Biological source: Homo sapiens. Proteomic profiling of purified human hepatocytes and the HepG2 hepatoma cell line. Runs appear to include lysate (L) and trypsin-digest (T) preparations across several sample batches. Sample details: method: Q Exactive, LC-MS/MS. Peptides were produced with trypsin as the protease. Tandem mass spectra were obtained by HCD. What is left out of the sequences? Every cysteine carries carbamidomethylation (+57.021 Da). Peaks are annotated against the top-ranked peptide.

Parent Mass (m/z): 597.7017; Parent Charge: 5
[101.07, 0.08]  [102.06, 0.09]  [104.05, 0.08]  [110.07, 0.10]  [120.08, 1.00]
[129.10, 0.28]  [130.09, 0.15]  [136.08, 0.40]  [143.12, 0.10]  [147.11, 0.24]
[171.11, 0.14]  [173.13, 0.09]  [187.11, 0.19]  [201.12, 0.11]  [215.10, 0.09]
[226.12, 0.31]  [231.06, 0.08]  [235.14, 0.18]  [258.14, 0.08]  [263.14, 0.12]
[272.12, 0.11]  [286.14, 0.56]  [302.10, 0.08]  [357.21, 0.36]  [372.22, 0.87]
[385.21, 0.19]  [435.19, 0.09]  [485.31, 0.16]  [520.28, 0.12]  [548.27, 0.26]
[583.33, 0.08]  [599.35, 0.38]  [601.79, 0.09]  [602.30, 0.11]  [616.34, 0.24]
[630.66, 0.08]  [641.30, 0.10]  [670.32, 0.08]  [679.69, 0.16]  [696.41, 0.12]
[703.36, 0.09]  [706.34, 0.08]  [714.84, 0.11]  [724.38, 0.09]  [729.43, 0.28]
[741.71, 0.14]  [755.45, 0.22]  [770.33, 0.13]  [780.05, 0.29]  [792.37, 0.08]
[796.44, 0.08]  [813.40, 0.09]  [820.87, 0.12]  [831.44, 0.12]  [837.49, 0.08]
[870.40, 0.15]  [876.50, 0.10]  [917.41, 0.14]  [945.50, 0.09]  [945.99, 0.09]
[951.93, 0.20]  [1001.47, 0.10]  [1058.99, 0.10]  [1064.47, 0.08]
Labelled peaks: 147.11 (y1), 372.22 (y3), 485.31 (y4), 599.35 (y5), 755.45 (y7), 630.66 (y18³⁺), 679.69 (y19³⁺), 703.36 (y20³⁺), 741.71 (y21³⁺), 780.05 (y22³⁺), 171.11 (b2), 286.14 (b3), 385.21 (b4), 548.27 (b5), 129.10 (y1-H2O), 130.09 (y1-NH3), 837.49 (y8-NH3), 143.12 (a2), 258.14 (a3), 357.21 (a4), 187.11 (internal DV-CO), 215.10 (internal DV), 226.12 (internal PQ), 231.06 (internal N(deam)D), 235.14 (internal VY-CO), 263.14 (internal VY), 272.12 (internal GDV), 302.10 (internal N(deam)DA), 435.19 (internal GDVY), 101.07 (imm. Q), 104.05 (imm. M), 110.07 (imm. H), 120.08 (imm. F), 136.08 (imm. Y)
Peptide matches:
* LGDVYVN(deam)DAFGTAHRAHSSMVGVNLPQK	possible, 60%
* LGDVYVNDAFGTAHRAHSSMVGVNLPQK via the M+1 peak	unlikely, 35%
The extra dalton could be deamidation or an isotope peak.
Taxon: Homo sapiens
Measured neutral mass: 2983.472 Da